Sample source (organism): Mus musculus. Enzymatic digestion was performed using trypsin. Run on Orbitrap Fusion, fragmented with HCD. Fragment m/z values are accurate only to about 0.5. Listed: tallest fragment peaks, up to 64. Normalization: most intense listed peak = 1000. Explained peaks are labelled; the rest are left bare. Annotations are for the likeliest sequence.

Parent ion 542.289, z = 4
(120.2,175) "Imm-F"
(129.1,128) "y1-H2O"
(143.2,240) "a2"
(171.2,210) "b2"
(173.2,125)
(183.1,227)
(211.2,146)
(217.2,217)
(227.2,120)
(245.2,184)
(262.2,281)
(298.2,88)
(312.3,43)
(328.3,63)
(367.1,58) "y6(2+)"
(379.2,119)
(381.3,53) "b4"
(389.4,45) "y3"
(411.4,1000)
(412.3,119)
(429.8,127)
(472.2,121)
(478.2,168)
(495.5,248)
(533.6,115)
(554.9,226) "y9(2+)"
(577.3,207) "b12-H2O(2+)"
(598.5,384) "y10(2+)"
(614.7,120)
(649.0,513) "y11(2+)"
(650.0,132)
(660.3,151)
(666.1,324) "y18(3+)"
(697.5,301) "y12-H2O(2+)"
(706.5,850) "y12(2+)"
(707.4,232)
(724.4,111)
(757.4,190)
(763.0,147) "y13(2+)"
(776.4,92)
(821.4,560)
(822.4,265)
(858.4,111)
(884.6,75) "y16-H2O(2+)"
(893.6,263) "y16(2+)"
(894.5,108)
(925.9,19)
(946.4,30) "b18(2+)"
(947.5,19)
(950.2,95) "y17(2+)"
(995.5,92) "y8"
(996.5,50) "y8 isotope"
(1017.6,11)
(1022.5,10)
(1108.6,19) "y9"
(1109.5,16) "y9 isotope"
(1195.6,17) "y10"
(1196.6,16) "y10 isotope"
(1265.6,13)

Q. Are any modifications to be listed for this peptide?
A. No.

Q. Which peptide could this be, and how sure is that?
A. VAPLSSSLDTSLDFSKENKK - high

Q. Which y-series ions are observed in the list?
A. y3, y6, y8, y9, y10, y11, y12, y13, y16, y17 and y18.

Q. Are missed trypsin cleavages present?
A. The number of missed sites is 2: after K16 and K19.

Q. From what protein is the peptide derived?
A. UV radiation resistance-associated protein (Uvrag, Q8K245), residues 543 to 562.